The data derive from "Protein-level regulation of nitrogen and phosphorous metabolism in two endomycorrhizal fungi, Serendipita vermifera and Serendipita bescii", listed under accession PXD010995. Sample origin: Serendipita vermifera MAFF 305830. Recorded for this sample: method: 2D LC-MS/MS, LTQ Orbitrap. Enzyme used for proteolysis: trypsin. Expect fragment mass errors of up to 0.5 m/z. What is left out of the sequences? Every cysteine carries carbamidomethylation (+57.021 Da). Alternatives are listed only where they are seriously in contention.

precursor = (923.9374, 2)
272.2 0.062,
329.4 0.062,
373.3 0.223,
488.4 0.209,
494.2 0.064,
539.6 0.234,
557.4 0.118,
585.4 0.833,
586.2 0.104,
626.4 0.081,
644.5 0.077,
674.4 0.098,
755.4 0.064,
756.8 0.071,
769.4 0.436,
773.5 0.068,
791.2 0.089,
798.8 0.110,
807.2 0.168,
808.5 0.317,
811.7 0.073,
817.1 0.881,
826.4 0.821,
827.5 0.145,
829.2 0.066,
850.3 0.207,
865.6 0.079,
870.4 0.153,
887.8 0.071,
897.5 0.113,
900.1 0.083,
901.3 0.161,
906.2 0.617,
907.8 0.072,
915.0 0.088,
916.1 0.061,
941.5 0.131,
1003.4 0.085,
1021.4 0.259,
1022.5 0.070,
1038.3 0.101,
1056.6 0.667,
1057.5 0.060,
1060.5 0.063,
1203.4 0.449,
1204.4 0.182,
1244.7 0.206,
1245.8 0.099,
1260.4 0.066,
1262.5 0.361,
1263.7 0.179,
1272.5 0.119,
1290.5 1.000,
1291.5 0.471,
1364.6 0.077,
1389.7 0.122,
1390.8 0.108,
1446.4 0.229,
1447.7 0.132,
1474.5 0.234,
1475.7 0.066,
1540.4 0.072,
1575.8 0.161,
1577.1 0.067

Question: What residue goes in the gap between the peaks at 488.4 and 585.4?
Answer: That is a gap of 97.0, so it matches proline (P) (residue mass 97.1).

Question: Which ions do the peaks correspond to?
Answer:
272.2 y2
373.3 y3 or a3
488.4 y4
557.4 b5
585.4 y5
586.2 y5 13C
626.4 b6-H2O
644.5 b6
769.4 y7
773.5 b7-H2O
791.2 b7
817.1 y15++
826.4 y8
827.5 y8 13C
906.2 b8
915.0 prec-H2O++
941.5 y9
1003.4 b9-H2O
1021.4 b9
1022.5 b9 13C
1056.6 y10
1057.5 y10 13C
1060.5 b10-H2O
1203.4 y11
1204.4 y11 13C
1244.7 b12-H2O
1245.8 b12-H2O 13C
1262.5 b12
1263.7 b12 13C
1272.5 y12-H2O
1290.5 y12
1291.5 y12 13C
1389.7 y13
1390.8 y13 13C
1446.4 y14
1474.5 b14
1575.8 b15

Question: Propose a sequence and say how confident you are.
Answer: LTWGVSFDDGPSPDTPR (confidence 99%)

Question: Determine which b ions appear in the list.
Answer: b5, b6, b7, b8, b9, b12, b14 and b15.

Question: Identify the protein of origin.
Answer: chitin deacetylase (M408DRAFT_17837, A0A0C3AGC5), residues 183 to 199.

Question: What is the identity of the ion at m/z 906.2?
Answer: The peak at m/z 906.2 belongs to b8, i.e. the first 8 residues (LTWGVSFD), charge 1+.

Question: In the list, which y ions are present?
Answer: y2, y4, y5, y7, y8, y9, y10, y11, y12, y13, y14 and y15.